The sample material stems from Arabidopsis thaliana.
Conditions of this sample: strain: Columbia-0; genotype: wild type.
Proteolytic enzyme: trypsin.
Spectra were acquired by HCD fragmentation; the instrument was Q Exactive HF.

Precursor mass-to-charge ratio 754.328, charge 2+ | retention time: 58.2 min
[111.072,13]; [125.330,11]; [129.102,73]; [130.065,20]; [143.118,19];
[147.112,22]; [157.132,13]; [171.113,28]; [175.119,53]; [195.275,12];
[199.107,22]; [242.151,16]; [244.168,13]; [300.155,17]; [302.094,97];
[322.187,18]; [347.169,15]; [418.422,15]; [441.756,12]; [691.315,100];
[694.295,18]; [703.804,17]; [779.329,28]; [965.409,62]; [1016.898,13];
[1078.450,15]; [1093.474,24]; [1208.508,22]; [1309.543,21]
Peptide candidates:
1. TPTDGAWSDC[Carbamidomethyl]IER (prob. 99%)
Elemental formula: C62H94N18O24S | Theoretical neutral mass: 1506.6409 Da | Bond coverage: 7 of 12 | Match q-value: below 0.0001 | Order not shown by the fragments: G5-A6, S8-E12
Peaks accounted for:
| m/z | ion |
|---|---|
| 175.119 | y1 |
| 779.329 | y6 |
| 965.409 | y7 |
| 1093.474 | y9 |
| 1208.508 | y10 |
| 1309.543 | y11 |
| 703.804 | y12^2+ |
| 199.107 | b2 |
| 300.155 | b3 |
| 171.113 | a2 |